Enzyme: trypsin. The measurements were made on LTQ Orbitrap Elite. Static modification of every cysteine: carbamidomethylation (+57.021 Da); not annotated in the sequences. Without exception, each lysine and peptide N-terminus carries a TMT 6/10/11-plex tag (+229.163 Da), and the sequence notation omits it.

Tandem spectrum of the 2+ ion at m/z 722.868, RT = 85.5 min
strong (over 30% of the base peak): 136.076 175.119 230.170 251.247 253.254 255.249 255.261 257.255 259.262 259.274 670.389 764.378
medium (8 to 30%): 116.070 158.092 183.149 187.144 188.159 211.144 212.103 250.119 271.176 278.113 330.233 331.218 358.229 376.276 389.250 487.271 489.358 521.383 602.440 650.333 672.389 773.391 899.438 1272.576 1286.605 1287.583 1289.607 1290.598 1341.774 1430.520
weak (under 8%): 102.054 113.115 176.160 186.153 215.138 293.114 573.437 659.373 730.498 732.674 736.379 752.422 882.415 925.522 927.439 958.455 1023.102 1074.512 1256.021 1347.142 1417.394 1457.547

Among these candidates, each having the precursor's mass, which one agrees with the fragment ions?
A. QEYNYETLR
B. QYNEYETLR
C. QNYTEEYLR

A. How many b and y ions match? 8 for A, 5 for B and 3 for C.

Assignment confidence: 99%
Assignments:
y1: 175.119
y3: 389.250
y7: 958.455
b1: 358.229
b2: 487.271
b3: 650.333
b4: 764.378
b5: 927.439
y1-17: 158.092
y2-17: 271.176
a1: 330.233
a4: 736.379
imm(E): 102.054
imm(Y): 136.076
whole tag: 230.170